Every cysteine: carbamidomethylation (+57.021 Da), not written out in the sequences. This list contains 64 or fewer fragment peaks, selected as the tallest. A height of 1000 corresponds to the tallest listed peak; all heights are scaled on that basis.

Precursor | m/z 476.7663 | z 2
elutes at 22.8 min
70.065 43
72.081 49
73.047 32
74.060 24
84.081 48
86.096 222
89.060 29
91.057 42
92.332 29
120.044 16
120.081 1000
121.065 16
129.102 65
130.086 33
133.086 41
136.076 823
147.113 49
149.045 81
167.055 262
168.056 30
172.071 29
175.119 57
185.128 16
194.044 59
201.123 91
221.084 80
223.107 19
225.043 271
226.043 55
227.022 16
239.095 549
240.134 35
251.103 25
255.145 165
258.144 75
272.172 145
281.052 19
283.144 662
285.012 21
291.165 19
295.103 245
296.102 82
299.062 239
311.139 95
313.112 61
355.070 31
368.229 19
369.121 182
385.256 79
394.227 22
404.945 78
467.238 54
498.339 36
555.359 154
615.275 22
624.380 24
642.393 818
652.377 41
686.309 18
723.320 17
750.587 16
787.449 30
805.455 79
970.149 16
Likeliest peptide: FYSGLLPR
Chance of being right: 99%
Alternative assignments: -
Modified residues: none; Backbone bonds with an ion: 7 of 7; Residues the ladder does not order: none
Peak annotations: 70.065 immonium P, 86.096 immonium L/I, 120.081 immonium F, 136.076 immonium Y, 175.119 y1, 223.107 int(YS-CO), 240.134 int(SGL-H2O), 251.103 int(YS), 255.145 y2-NH3, 258.144 int(SGL), 272.172 y2, 283.144 a2, 311.139 b2, 368.229 y3-NH3, 385.256 y3, 394.227 y7-H2O 2+, 498.339 y4, 555.359 y5, 624.380 y6-H2O, 642.393 y6, 787.449 y7-H2O, 805.455 y7

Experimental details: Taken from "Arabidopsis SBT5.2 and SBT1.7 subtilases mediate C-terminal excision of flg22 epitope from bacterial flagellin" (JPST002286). Conditions of this sample: organism: Arabidopsis thaliana; strain: Columbia; material: native 2D gel piece of submerged culture medium; genotype: wild type; medium: B5 liquid medium with 1% sucrose; extract: in-gel Lys-C/trypsin digest. Proteolytic enzyme: trypsin. The measurements used Q Exactive as the mass spectrometer and HCD for fragmentation.